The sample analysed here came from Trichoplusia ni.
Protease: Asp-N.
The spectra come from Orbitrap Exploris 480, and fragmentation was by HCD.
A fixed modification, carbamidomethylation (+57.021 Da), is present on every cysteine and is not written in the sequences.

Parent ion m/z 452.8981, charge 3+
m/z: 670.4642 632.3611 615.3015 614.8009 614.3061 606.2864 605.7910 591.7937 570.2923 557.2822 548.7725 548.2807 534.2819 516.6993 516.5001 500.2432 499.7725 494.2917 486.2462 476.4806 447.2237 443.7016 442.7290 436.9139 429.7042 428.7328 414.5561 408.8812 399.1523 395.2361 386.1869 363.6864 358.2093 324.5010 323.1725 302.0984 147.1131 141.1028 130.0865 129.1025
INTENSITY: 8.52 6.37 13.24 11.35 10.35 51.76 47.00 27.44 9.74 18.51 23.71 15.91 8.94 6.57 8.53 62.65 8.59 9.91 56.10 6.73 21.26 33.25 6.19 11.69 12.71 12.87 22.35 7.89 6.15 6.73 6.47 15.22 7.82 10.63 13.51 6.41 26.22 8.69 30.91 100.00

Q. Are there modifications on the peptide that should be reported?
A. No, none to report.

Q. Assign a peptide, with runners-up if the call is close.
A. DNRSPRCLPNK, almost certain, 99%

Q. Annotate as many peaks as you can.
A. [(129.1025, "y1-H2O"), (130.0865, "y1-NH3"), (147.1131, "y1"), (358.2093, "y3"), (363.6864, "b6^2"), (414.5561, "y10^3"), (443.7016, "b7^2"), (447.2237, "precursor-NH3^3"), (500.2432, "b8^2"), (548.7725, "b9^2"), (605.7910, "b10^2")]